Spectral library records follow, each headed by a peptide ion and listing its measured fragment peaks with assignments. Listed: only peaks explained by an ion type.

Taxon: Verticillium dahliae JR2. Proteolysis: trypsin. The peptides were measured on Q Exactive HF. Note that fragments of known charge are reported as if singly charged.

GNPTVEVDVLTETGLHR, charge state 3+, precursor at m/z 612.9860
813.422 = 999 = y7
583.333 = 643 = y5
926.503 = 573 = y8
712.375 = 453 = y6
641.312 = 411 = int PTVEVD
175.119 = 384 = y1
482.284 = 312 = y4
427.218 = 223 = int PTVE
155.045 = 205 = b2-NH3
1140.598 = 188 = y10
443.214 = 173 = int VEVD
172.072 = 154 = b2
312.177 = 137 = y2
1025.571 = 111 = y9
353.144 = 62 = b4-NH3
1239.672 = 60 = y11
344.145 = 59 = int EVD
252.096 = 59 = b3-NH3
Est. probability: 0.99

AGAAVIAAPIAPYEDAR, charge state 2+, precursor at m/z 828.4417
1031.516 = 999 = y9
1173.592 = 443 = y11
1102.554 = 348 = y10
1286.674 = 276 = y12
271.141 = 266 = b4
370.209 = 245 = b5
246.156 = 169 = y2
342.214 = 118 = a5
200.103 = 112 = b3
554.330 = 97 = b7
750.342 = 94 = y6
483.291 = 92 = b6
299.171 = 72 = int GAAV
243.146 = 67 = a4
821.384 = 59 = y7
175.120 = 39 = y1
284.197 = 38 = int AVI
242.150 = 28 = int AAV
625.365 = 26 = b8
934.461 = 23 = y8
361.183 = 19 = y3
733.315 = 19 = y6-NH3
136.076 = 18 = imm Y
171.113 = 17 = int AV
256.165 = 17 = int IAA
1014.490 = 16 = y9-NH3
1084.537 = 14 = y10-H2O
Est. probability: 0.99

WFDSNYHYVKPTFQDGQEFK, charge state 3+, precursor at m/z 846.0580
1196.556 = 999 = y10
2203.010 = 489 = y18
306.160 = 368 = a2
608.305 = 291 = y5
294.181 = 245 = y2
1324.642 = 228 = y11
998.457 = 223 = y8
2087.982 = 189 = y17
1723.849 = 169 = y14
723.332 = 165 = y6
933.349 = 145 = b7-NH3
1099.507 = 141 = y9
1212.513 = 138 = b9
1178.537 = 135 = y10-H2O
834.369 = 134 = y7-NH3
1586.779 = 130 = y13
1423.719 = 127 = y12
1195.493 = 125 = b9-NH3
1096.419 = 115 = b8-NH3
851.388 = 114 = y7
1175.550 = 107 = y19++
1113.451 = 107 = b8
2184.991 = 104 = y18-H2O
301.130 = 102 = int YH
950.376 = 72 = b7
663.326 = 63 = y11++ M+1
334.154 = 60 = b2
405.216 = 56 = y3-H2O
662.831 = 52 = y11++
1323.589 = 52 = b10-NH3
1886.901 = 45 = y15
199.108 = 44 = int PT
464.191 = 40 = int YHY
1420.622 = 40 = b11-NH3
423.223 = 40 = y3
1340.605 = 40 = b10
400.196 = 38 = int HYV
502.203 = 35 = int SNYH
Est. probability: 0.99

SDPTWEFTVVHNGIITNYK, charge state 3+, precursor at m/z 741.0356
1059.558 = 999 = y9
1820.937 = 692 = y15
1505.812 = 549 = y13
2019.033 = 501 = y17
922.500 = 478 = y8
1634.858 = 457 = y14
1158.628 = 439 = y10
1921.978 = 427 = y16
1358.739 = 406 = y12
171.113 = 398 = int GI
199.108 = 342 = int PT
525.267 = 307 = y4
159.092 = 264 = imm W
638.351 = 227 = y5
310.176 = 218 = y2
1257.694 = 207 = y11
808.458 = 198 = y7
316.129 = 160 = int WE
514.229 = 153 = int PTWE
424.219 = 147 = y3
288.134 = 137 = int TW
203.066 = 135 = b2
1803.905 = 131 = y15-NH3
367.177 = 130 = int PTW-H2O
175.072 = 126 = a2
808.926 = 126 = y14-H2O++
181.097 = 118 = int PT-H2O
1903.971 = 99 = y16-H2O
378.163 = 91 = int EFT
417.178 = 90 = int TWE
260.140 = 76 = int TW-CO
216.099 = 74 = int TN
383.157 = 73 = b4-H2O
360.156 = 70 = int EFT-H2O
661.298 = 66 = int PTWEF
270.125 = 59 = int TW-H2O
508.241 = 58 = y4-NH3
407.194 = 51 = y3-NH3
252.109 = 51 = int HN
401.165 = 47 = b4
249.123 = 46 = int FT
477.235 = 46 = int EFTV
385.186 = 44 = int PTW
298.118 = 43 = int WE-H2O
905.473 = 43 = y8-NH3
Est. probability: 0.99

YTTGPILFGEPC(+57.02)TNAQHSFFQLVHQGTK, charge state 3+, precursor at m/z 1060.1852
2100.007 = 999 = y18
2433.127 = 841 = y21
2286.068 = 639 = y20
2546.212 = 461 = y22
570.299 = 227 = y5
2416.115 = 164 = y21-NH3
2082.988 = 153 = y18-NH3
1428.737 = 132 = y12
1291.678 = 123 = y11
2268.055 = 110 = y20-H2O
433.240 = 103 = y4
2528.198 = 93 = y22-H2O
2211.033 = 86 = y19-H2O
2813.358 = 74 = y25
341.218 = 73 = int QLV
2229.044 = 68 = y19
669.369 = 67 = y6
265.120 = 66 = b2
615.313 = 66 = b6-H2O
1204.649 = 63 = y10
268.166 = 60 = int GPI
1057.577 = 60 = y9
369.213 = 58 = int TGPI
2659.293 = 54 = y23
728.400 = 54 = b7-H2O
237.123 = 52 = a2
247.108 = 51 = b2-H2O
782.455 = 51 = y7
324.228 = 41 = int PIL
1556.794 = 41 = y13
416.214 = 39 = y4-NH3
1041.505 = 39 = y18-H2O++
405.178 = 38 = b4-H2O
348.156 = 38 = b3-H2O
605.331 = 35 = a6
910.512 = 35 = y8
1842.916 = 35 = y16
2896.406 = 32 = y26-H2O
1208.077 = 30 = y21-H2O++
893.479 = 30 = b8
415.232 = 30 = y4-H2O
633.325 = 29 = b6
746.408 = 29 = b7
256.129 = 27 = int TGP
528.321 = 27 = int PILFG
Est. probability: 0.99

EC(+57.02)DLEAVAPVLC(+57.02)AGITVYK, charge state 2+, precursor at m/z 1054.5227
1220.671 = 999 = y11
1291.707 = 741 = y12
387.097 = 415 = b3-H2O
1390.774 = 232 = y13
1461.809 = 215 = y14
405.107 = 174 = b3
718.271 = 157 = b6
500.179 = 155 = b4-H2O
911.472 = 144 = y8
518.193 = 135 = b4
510.293 = 121 = y4
680.398 = 119 = y6
700.264 = 114 = b6-H2O
629.221 = 111 = b5-H2O
1024.550 = 108 = y9
598.304 = 101 = int PVLC(+57.02)AG
817.341 = 96 = b7
389.149 = 92 = int C(+57.02)DL
751.436 = 92 = y7
429.198 = 86 = int DLEA
290.080 = 78 = b2
647.235 = 77 = b5
276.065 = 77 = int C(+57.02)D
310.175 = 70 = y2
314.171 = 65 = int LEA
272.070 = 62 = b2-H2O
358.161 = 61 = int DLE
1590.862 = 60 = y15
243.134 = 53 = int LE
541.282 = 46 = int PVLC(+57.02)A
229.118 = 45 = int DL
490.199 = 43 = a4
888.377 = 42 = b8
201.124 = 36 = int TV
201.088 = 34 = int EA
470.243 = 30 = int PVLC(+57.02)
402.180 = 30 = int LC(+57.02)AG
623.372 = 28 = y5
799.331 = 27 = b7-H2O
300.155 = 25 = int EAV
1123.612 = 25 = y10
Est. probability: 0.99